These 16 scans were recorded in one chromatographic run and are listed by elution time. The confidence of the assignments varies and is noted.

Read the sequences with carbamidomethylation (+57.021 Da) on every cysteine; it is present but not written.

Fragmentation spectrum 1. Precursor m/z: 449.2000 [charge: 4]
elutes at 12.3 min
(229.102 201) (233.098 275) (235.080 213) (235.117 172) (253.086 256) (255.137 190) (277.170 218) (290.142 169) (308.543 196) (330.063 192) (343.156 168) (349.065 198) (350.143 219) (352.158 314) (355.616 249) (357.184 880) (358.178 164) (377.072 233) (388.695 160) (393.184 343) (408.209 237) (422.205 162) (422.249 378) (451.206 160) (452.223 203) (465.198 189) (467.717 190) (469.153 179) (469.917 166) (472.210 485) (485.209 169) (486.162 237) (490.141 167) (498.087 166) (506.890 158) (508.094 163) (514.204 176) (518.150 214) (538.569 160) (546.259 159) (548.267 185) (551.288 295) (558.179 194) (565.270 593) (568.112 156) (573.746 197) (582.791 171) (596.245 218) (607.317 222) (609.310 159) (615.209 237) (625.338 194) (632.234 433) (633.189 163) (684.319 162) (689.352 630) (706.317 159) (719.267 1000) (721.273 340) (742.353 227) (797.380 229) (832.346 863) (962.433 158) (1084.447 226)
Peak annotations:
- 350.143: internal-PHD
- 352.158: internal-HDV
- 357.184: y3
- 472.210: y4
- 485.209: y8^2+
- 615.209: y5-NH3
- 632.234: y5
- 719.267: y6
- 832.346: y7
- 962.433: b8
Assignment: YPHDVVNHLSCDE(-18.01)AR
Confidence: 0.30
Lower-ranked matches: YPHDVVNHLSCD(-18.01)EAR (0.05)
The peaks do not settle the modification site.

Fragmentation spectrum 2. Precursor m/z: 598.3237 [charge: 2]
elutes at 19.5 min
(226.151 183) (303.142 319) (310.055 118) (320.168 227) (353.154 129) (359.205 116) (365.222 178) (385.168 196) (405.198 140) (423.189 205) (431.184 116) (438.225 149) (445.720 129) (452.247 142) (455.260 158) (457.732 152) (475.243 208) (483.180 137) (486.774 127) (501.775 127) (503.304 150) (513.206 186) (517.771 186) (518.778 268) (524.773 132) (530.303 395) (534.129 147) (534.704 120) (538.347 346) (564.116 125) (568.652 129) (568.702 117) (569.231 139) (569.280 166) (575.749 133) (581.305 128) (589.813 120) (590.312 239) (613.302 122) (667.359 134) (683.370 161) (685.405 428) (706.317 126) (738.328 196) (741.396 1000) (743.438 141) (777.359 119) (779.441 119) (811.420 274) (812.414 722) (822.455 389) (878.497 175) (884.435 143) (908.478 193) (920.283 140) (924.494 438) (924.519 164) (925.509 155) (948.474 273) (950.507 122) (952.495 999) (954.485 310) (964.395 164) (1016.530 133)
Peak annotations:
- 226.151: y2-H2O
- 303.142: b2-NH3
- 320.168: b2
- 438.225: y4-NH3
- 455.260: y4
- 530.303: b4
- 589.813: prec-NH3^2+
- 741.396: b6
- 779.441: y7
- 924.494: a8
- 952.495: b8
Assignment: YRPIPNPNPK
Confidence: 0.98
Lower-ranked matches: n/a
Precursor error: -15.1 ppm

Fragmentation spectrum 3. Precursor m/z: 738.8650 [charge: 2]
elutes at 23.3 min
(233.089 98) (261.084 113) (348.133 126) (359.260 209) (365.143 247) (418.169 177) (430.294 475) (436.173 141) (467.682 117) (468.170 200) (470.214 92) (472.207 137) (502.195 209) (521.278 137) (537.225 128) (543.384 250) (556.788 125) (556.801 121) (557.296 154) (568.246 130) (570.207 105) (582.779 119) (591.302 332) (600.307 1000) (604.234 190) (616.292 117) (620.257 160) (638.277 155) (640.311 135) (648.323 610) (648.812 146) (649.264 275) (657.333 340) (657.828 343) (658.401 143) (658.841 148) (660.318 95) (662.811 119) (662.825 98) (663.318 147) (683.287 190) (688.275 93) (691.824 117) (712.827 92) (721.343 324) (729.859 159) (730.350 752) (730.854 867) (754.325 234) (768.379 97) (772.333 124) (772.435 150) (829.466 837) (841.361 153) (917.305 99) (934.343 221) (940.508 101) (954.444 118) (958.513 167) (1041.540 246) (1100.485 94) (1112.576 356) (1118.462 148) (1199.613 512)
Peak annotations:
- 261.084: b2-NH3
- 359.260: y3
- 365.143: b3
- 418.169: b4-H2O
- 430.294: y4
- 436.173: b4
- 502.195: b5-NH3
- 521.278: y10^2+
- 543.384: y5
- 556.801: y11^2+
- 591.302: y12-H2O^2+
- 600.307: y12^2+
- 648.323: y13-H2O^2+
- 648.812: y13-NH3^2+
- 657.333: y13^2+
- 657.828: y13^2+ iso1
- 658.401: y6
- 729.859: prec-H2O^2+
- 730.350: prec-NH3^2+
- 730.854: prec-NH3^2+ iso1
- 772.435: y7
- 829.466: y8
- 917.305: b9-NH3
- 934.343: b9
- 940.508: y9-H2O
- 958.513: y9
- 1041.540: y10
- 1112.576: y11
- 1118.462: b11
- 1199.613: y12
Assignment: YNSAT(-18.01)EGNDIALVK
Confidence: 0.80
Lower-ranked matches: YNSATE(-18.01)GNDIALVK (0.10)
The peaks do not settle the modification site.

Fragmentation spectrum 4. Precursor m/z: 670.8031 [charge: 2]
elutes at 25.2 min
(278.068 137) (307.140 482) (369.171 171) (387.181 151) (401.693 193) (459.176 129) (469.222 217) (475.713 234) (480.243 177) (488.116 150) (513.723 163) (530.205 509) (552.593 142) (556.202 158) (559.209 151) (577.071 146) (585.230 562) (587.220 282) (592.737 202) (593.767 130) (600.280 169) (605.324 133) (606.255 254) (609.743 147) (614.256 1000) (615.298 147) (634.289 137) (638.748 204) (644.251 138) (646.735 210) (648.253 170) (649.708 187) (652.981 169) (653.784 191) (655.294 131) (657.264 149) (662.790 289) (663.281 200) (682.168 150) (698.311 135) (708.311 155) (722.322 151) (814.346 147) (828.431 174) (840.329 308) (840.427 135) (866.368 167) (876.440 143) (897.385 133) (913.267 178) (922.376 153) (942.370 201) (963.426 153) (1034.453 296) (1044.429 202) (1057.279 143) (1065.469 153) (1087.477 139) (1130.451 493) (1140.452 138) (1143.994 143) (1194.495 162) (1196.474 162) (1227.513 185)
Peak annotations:
- 307.140: y2
- 530.205: internal-PSTED
- 585.230: y4
- 614.256: y10^2+
- 698.311: y5
- 942.370: y7
- 1034.453: b9
- 1130.451: y9
- 1194.495: b10
- 1227.513: y10
Assignment: LPSTEDIYDCK
Confidence: 0.99
Lower-ranked matches: n/a
Precursor error: -3.7 ppm

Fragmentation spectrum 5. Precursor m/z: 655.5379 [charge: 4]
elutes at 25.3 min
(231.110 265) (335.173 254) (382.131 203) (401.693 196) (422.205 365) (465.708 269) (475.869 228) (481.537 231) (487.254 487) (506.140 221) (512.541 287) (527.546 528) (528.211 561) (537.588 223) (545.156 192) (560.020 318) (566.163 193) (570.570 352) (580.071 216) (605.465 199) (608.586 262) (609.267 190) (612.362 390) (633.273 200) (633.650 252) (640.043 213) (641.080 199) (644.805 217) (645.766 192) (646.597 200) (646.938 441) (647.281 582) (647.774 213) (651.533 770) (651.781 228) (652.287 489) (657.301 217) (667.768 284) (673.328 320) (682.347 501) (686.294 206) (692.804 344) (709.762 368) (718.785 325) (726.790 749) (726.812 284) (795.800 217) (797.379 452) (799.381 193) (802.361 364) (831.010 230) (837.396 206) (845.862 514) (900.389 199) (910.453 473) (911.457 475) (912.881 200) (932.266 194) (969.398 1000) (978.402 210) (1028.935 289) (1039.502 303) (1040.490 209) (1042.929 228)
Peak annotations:
- 335.173: y3
- 401.693: b7^2+
- 422.205: y4
- 465.708: b8^2+
- 487.254: b4
- 527.546: b13^3+
- 570.570: b14^3+
- 646.597: b16^3+
- 673.328: b6
- 682.347: y6
- 692.804: y12-NH3^2+
- 726.790: b12^2+
- 797.379: y7
- 802.361: b7
- 900.389: y15-H2O^2+
- 910.453: y8
- 911.457: y8 iso1
- 969.398: b16^2+
- 1039.502: y9
- 1042.929: b17^2+
Assignment: RSDKGEEQCQD(-18.01)HQELDFISGMK
Confidence: 0.85
Lower-ranked matches: n/a
Precursor error: -10.1 ppm

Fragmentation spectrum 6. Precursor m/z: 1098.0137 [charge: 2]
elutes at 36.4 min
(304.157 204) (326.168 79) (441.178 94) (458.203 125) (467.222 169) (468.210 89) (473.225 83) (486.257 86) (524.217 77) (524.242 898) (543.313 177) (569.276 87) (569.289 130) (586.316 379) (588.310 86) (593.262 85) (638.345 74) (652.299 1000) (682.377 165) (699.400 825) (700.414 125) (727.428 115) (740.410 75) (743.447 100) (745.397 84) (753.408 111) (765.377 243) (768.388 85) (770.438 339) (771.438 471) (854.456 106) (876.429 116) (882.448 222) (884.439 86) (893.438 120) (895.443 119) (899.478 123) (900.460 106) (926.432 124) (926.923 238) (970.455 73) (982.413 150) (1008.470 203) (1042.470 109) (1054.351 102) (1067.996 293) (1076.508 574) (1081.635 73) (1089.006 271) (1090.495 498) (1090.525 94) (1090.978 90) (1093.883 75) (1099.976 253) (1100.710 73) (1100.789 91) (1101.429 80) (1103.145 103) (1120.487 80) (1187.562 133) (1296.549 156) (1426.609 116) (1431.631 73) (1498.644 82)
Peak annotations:
- 304.157: y2
- 326.168: b3-H2O
- 467.222: y3
- 524.242: y4
- 569.289: b5-NH3
- 586.316: b5
- 652.299: y5
- 682.377: b6-NH3
- 699.400: b6
- 753.408: b7-NH3
- 765.377: y6
- 770.438: b7
- 876.429: y7-NH3
- 882.448: b8-NH3
- 893.438: y7
- 899.478: b8
- 926.432: y15^2+
- 1008.470: y8
- 1042.470: b9-NH3
- 1089.006: prec-H2O^2+
- 1187.562: b10
- 1296.549: y10
Assignment: ITEAK(+43.01)LAECQDQLQGYER
Confidence: 0.90
Lower-ranked matches: n/a
Precursor error: -8.9 ppm

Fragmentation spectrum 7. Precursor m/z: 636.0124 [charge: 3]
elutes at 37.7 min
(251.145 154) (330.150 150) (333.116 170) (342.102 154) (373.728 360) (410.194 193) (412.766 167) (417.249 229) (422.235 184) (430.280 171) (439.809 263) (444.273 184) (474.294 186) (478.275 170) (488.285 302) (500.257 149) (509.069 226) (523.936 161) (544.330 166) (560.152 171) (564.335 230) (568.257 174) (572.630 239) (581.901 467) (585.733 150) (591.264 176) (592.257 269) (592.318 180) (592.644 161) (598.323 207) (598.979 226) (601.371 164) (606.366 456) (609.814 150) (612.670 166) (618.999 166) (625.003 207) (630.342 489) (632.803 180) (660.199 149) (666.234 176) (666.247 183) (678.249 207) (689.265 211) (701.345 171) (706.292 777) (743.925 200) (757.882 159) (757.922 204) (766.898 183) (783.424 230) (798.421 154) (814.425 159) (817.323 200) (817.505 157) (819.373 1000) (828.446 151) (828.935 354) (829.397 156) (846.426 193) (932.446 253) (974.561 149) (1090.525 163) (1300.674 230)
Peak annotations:
- 251.145: b2
- 410.194: y7^2+
- 444.273: b9^2+
- 478.275: b5
- 544.330: b11^2+
- 592.257: y5
- 606.366: b6
- 630.342: prec-NH3^3+
- 689.265: y6-NH3
- 706.292: y6
- 814.425: b16-NH3^2+
- 819.373: y7
- 828.446: y16^2+
- 932.446: y8
- 974.561: b10
- 1090.525: y10
- 1300.674: y12
Assignment: LHGGLKPLASLLNNTDN(+0.98)K
Confidence: 0.50
Lower-ranked matches: LHGGLKPLASLLN(+0.98)NTDNK (0.30); LHGGLKPLASLLNN(+0.98)TDNK (0.15)
The peaks do not settle the modification site.

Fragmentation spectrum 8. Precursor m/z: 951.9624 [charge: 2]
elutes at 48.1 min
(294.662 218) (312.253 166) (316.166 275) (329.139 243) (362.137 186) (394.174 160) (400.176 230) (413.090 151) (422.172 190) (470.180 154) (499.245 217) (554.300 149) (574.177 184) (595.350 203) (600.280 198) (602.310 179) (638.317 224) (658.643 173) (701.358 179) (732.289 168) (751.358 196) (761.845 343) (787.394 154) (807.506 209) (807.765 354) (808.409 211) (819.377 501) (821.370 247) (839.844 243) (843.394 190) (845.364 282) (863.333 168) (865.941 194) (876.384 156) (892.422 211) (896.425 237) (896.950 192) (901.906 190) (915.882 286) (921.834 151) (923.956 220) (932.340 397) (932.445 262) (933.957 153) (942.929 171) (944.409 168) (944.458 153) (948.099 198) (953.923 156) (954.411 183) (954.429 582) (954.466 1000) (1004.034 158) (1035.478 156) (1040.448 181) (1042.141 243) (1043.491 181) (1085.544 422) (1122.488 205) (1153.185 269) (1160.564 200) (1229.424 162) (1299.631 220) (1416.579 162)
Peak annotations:
- 329.139: b3
- 400.176: b4
- 819.377: y6
- 932.445: y7
- 954.466: b9-NH3
- 1043.491: y8-NH3
Assignment: AQEATQLTQLPHFQYQ
Confidence: 0.30
Lower-ranked matches: n/a

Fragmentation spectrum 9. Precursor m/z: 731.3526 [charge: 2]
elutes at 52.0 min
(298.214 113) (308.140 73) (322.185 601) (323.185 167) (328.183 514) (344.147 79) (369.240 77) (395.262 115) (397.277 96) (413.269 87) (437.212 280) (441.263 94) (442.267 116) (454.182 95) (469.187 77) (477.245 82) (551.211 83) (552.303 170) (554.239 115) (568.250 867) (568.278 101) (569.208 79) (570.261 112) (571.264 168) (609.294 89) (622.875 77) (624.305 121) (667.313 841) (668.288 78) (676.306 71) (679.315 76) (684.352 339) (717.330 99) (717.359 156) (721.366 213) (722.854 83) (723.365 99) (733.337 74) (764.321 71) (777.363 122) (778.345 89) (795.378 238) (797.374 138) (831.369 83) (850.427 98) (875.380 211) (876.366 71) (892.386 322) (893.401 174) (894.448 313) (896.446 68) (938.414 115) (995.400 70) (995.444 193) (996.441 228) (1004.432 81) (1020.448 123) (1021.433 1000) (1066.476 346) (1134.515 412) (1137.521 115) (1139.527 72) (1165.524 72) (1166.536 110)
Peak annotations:
- 322.185: y2
- 328.183: b3
- 413.269: a4
- 437.212: y3
- 441.263: b4
- 552.303: b5-H2O
- 568.250: y4
- 624.305: y10^2+
- 667.313: y5
- 777.363: b7-H2O
- 778.345: y6-NH3
- 795.378: b7
- 875.380: y7-NH3
- 892.386: y7
- 894.448: b8
- 1021.433: y8
- 1134.515: y9
Assignment: VDIIEN(-17.03)QVMDFR
Confidence: 0.40
Lower-ranked matches: VDIIENQ(-17.03)VMDFR (0.35)
The peaks do not settle the modification site.

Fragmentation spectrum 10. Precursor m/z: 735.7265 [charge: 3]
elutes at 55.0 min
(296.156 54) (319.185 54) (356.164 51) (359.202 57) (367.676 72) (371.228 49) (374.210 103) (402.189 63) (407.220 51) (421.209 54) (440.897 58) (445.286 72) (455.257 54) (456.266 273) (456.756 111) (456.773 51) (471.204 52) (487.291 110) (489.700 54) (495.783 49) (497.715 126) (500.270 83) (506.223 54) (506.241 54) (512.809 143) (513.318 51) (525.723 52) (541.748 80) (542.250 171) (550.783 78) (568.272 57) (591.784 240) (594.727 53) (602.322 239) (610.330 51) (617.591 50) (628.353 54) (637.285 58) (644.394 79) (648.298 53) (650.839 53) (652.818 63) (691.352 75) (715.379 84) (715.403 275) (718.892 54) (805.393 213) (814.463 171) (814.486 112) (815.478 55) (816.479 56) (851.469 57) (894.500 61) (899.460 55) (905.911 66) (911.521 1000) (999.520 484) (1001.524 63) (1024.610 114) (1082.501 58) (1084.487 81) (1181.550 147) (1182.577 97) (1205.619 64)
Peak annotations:
- 374.210: y3
- 456.266: y8^2+
- 487.291: y4
- 497.715: b9-NH3^2+
- 506.241: b9^2+
- 512.809: y9^2+
- 541.748: b10^2+
- 602.322: y5
- 715.403: y6
- 814.463: y15-NH3^2+
- 814.486: y7
- 851.469: y16^2+
- 894.500: y8-NH3
- 911.521: y8
- 1024.610: y9
- 1082.501: b10
- 1181.550: b11
Assignment: NYPEGHK(+43.01)AAAVLPVLDLAQR
Confidence: 0.75
Lower-ranked matches: (+43.01)-NYPEGHKAAAVLPVLDLAQR (0.10)
The peaks do not settle the modification site.

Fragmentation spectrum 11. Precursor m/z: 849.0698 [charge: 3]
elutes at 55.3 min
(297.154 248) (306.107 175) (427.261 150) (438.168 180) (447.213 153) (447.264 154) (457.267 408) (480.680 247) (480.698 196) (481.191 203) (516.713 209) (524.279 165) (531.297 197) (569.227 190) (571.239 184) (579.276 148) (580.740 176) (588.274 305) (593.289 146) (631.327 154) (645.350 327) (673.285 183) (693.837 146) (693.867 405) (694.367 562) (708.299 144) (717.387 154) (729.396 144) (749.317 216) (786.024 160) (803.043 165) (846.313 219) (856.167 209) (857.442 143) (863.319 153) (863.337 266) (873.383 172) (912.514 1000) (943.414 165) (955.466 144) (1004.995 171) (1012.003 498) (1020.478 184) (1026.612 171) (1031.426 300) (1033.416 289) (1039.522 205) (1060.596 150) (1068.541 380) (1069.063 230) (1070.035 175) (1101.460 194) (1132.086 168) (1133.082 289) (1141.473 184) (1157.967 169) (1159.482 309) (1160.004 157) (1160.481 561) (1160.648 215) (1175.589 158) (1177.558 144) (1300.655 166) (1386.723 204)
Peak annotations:
- 297.154: internal-PAQ
- 524.279: b5-CH4SO
- 588.274: b5
- 645.350: y12^2+
- 693.867: y13^2+
- 694.367: y13^2+ iso1
- 846.313: b7-NH3
- 863.337: b7
- 912.514: y9
- 1020.478: y19-NH3^2+
- 1031.426: b9
- 1141.473: b10-H2O
- 1159.482: b10
- 1160.648: y11
- 1386.723: y13
Assignment: QM(+15.99)VNVCDPAQPETFPVAQALASR
Confidence: 0.80
Lower-ranked matches: n/a

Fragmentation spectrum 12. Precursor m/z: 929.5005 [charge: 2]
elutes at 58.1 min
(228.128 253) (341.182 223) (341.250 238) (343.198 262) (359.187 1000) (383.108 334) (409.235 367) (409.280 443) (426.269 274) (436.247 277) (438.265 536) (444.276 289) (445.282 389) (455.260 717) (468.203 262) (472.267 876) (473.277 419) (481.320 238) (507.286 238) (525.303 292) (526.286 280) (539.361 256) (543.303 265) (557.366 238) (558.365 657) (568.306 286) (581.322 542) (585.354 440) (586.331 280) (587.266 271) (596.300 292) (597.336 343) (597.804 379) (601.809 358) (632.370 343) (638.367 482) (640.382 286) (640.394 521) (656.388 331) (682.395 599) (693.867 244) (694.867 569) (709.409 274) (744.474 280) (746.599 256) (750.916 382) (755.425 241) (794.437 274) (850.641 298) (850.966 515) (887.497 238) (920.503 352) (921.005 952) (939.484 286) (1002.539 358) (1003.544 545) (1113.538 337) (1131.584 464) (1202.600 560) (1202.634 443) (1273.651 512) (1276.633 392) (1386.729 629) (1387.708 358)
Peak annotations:
- 341.182: b4-H2O
- 359.187: b4
- 444.276: a5
- 472.267: b5
- 585.354: b6
- 601.809: y10^2+
- 656.388: b7
- 693.867: y12^2+
- 709.409: b8-H2O
- 744.474: y6
- 920.503: prec-H2O^2+
- 921.005: prec-NH3^2+
- 1002.539: y8
- 1131.584: y9
- 1202.634: y10
- 1273.651: y11
- 1386.729: y12
Assignment: SAISLLAAEEEIN(+0.98)QLKK
Confidence: 0.35
Lower-ranked matches: SAISLLAAEEEINQ(+0.98)LKK (0.25)
The peaks do not settle the modification site.

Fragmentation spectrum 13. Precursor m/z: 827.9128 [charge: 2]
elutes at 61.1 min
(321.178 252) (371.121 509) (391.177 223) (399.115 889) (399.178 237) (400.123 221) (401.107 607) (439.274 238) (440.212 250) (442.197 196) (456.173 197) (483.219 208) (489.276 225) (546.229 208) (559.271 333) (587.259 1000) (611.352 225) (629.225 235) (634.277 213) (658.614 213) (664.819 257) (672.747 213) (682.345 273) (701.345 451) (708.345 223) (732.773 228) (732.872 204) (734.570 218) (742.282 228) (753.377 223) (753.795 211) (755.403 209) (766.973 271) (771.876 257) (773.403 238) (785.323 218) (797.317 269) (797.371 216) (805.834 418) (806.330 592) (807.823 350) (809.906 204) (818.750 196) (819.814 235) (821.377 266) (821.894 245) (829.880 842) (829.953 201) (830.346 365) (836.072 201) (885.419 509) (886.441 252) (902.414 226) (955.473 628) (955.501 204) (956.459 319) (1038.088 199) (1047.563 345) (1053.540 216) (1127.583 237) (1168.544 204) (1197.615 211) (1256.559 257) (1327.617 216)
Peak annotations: no ion series assigned
Assignment: no confident match

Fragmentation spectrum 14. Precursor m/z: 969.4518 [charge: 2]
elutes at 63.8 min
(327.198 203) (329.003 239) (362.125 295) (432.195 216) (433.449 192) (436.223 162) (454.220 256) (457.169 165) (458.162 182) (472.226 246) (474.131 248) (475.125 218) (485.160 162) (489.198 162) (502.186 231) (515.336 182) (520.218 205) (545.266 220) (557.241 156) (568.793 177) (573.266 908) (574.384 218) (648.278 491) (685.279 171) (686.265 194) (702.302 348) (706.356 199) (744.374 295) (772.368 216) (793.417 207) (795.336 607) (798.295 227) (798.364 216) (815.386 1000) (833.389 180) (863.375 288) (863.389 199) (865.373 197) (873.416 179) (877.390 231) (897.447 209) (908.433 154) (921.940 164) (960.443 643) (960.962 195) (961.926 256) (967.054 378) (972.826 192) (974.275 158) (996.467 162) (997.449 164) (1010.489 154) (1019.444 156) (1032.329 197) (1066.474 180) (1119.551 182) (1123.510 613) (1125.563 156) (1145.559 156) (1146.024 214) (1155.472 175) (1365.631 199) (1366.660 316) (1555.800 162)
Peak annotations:
- 327.198: b3
- 489.198: internal-N(+0.98)MEI
- 545.266: a5
- 573.266: b5
- 648.278: y6
- 685.279: b6-NH3
- 702.302: b6
- 795.336: y7
- 798.364: b7-NH3
- 815.386: b7
- 863.389: y16^2+
- 908.433: y8
- 960.443: prec-H2O^2+
- 1066.474: y10
- 1123.510: y11
- 1125.563: b11-H2O
- 1365.631: y13
Assignment: VLNN(+0.98)MEIGASLFDEEGAK
Confidence: 0.70
Lower-ranked matches: VLN(+0.98)NMEIGASLFDEEGAK (0.15)
The peaks do not settle the modification site.

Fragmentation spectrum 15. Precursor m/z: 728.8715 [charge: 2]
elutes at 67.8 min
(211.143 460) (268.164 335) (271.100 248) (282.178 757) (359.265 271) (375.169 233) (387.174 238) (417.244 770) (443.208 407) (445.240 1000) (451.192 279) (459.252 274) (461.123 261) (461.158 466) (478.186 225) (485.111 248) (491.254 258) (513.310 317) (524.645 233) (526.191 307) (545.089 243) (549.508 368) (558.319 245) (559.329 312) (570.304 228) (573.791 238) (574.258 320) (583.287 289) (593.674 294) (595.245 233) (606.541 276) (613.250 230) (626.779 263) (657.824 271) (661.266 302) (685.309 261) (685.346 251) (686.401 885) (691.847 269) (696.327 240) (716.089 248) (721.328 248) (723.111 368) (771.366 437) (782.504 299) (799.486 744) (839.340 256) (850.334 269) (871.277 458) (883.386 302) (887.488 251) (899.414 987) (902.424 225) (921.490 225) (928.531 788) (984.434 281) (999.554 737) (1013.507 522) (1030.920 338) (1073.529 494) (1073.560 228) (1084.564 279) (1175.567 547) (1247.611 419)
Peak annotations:
- 211.143: b2
- 282.178: b3
- 417.244: a4
- 445.240: b4
- 478.186: internal-SDQF
- 558.319: b5
- 771.366: y6
- 899.414: y7
- 1175.567: y9
Assignment: (+26.02)-IAAYIQSDQFFK
Confidence: 0.40
Lower-ranked matches: n/a

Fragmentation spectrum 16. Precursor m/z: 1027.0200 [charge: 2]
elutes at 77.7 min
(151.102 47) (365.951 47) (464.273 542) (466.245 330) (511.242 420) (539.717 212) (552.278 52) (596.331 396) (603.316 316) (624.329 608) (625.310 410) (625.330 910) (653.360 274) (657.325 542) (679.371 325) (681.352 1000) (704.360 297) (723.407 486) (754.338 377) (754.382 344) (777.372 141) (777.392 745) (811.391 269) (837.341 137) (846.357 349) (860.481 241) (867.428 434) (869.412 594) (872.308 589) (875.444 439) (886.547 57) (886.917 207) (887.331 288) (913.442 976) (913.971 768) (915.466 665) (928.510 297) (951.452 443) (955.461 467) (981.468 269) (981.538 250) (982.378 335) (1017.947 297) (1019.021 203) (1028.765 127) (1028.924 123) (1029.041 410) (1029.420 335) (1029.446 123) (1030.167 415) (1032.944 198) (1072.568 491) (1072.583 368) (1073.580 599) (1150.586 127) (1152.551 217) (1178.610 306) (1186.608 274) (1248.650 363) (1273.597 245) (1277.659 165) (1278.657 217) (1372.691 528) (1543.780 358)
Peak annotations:
- 511.242: b5
- 596.331: a6
- 603.316: y4
- 624.329: b6
- 653.360: a7
- 681.352: b7
- 777.392: y6
- 867.428: b8
- 981.468: b9
- 1072.583: y9
- 1186.608: y10
- 1372.691: y11
Assignment: INPADLGWNPVVSSWIER
Confidence: 0.90
Lower-ranked matches: n/a
Precursor error: -8.5 ppm

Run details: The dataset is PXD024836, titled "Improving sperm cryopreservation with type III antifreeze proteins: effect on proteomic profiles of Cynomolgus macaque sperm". Sample details: organism: Macaca fascicularis; material: sperm. Protease: trypsin. Mass spectrometer used: timsTOF Pro.